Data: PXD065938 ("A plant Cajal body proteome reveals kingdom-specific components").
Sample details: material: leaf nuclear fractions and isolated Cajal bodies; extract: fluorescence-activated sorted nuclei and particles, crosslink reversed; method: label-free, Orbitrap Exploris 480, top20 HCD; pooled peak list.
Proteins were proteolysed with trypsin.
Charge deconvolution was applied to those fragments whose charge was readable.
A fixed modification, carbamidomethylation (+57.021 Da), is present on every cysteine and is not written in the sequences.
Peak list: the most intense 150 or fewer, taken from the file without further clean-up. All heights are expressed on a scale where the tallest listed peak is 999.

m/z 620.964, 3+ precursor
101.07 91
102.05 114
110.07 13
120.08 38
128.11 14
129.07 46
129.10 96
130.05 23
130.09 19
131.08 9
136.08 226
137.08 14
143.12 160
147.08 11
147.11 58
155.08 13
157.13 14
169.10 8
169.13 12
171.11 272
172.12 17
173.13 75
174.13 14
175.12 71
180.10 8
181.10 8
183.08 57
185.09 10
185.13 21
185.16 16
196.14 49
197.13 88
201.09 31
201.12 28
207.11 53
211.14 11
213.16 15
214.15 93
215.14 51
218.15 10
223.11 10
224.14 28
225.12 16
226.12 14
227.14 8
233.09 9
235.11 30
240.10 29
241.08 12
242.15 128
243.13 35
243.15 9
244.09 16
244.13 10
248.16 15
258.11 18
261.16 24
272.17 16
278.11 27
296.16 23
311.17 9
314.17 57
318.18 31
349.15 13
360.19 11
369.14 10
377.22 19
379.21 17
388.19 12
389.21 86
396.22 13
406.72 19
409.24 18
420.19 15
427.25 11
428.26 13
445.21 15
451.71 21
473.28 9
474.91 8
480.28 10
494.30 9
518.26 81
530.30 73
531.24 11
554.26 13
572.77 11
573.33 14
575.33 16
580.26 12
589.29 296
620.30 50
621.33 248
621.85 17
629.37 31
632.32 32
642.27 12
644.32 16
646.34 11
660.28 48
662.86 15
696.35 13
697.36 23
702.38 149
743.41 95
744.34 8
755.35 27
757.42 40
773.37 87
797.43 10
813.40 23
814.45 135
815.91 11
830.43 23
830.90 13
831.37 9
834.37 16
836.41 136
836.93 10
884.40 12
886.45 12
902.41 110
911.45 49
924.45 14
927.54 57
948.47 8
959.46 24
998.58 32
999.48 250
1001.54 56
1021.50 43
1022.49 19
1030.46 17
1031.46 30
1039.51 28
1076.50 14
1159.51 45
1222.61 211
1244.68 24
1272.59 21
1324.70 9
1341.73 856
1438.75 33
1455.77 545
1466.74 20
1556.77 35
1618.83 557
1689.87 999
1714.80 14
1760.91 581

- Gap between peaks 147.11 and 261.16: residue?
  Gap 114.05: asparagine (N), residue mass 114.04.

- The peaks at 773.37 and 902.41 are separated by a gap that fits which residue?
  Difference 129.04, in line with glutamate (E) (residue mass 129.04).

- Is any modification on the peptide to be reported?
  Yes, record acetylation on the N-terminus.

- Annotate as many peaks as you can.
  y1 147.11
y2 261.16
y2++ 131.08
y3 318.18
y4 389.21
y5 518.26
y6 589.29
y7 702.38
y8 830.43
y15++ 830.90
b1 130.05
b2 201.09
b5 531.24
b6 660.28
b7 773.37
b8 902.41
b8++ 451.71
b9 1031.46
b10 1159.51
b10++ 580.26
b11 1272.59
y1-H2O 129.10
y1-NH3 130.09
y2-NH3 244.13
y8-NH3 813.40
y8-H2O++ 406.72
b2-H2O 183.08
b6-H2O 642.27
b7-H2O 755.35
b8-H2O 884.40
a1 102.05
immonium Q 101.07

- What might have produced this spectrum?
  (ac)-SASDKELEEQLAEAGNK
Match probability: 0.99
Runners-up: -